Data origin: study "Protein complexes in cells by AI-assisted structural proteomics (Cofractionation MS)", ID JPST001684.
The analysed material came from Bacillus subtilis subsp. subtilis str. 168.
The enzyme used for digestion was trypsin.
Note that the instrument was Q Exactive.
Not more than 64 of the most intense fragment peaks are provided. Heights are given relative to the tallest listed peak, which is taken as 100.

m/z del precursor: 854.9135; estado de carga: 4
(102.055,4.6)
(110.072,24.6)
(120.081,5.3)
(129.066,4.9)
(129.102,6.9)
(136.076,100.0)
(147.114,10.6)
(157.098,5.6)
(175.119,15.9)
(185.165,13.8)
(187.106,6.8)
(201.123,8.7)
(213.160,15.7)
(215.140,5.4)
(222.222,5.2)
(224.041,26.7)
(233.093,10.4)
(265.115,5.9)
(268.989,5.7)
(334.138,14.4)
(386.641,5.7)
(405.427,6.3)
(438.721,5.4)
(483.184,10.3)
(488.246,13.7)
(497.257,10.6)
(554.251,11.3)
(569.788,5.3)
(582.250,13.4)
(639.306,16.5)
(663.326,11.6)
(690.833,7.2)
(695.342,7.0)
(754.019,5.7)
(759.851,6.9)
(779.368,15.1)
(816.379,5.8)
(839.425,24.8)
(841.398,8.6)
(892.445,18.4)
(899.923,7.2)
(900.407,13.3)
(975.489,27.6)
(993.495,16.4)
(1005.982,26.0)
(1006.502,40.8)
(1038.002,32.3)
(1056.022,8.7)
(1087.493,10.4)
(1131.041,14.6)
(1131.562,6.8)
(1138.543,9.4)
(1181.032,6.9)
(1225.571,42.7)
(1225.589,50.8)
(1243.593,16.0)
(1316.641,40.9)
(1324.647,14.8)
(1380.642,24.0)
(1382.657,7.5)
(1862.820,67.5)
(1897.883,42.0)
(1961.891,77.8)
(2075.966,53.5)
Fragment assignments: 102.055 = immonium E, 110.072 = immonium H, 129.102 = a2, 136.076 = immonium Y, 157.098 = b2, 175.119 = y1, 185.165 = int(VL-CO), 187.106 = int(SV), 201.123 = int(TV), 213.160 = int(VL), 215.140 = int(LT), 483.184 = int(SEEH), 488.246 = b9-H2O²⁺, 497.257 = b9²⁺, 569.788 = b10-H2O²⁺, 639.306 = y5, 663.326 = b12-NH3²⁺, 690.833 = y12²⁺, 779.368 = b7, 839.425 = y7, 892.445 = b8, 975.489 = b9-H2O, 993.495 = b9, 1038.002 = y18²⁺, 1131.041 = y20²⁺, 1138.543 = b10-H2O, 1225.589 = b11-H2O, 1243.593 = b11, 1316.641 = y12-CH4SO, 1324.647 = b12-H2O, 1380.642 = y12, 1862.820 = y16, 1897.883 = y17-CH4SO, 1961.891 = y17
Proposed sequence: GVLHDQELTYSVIVSEEHPEM(ox)PATVTEAYR (confidence 0.90)
Explained intensity: 67%; Bond coverage: 13 of 29; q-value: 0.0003; Neutral mass: 3415.625 Da; Order taken from the database: G1-V2, L3-E7, S15-H18, P19-A23, T24-V25, T26-Y29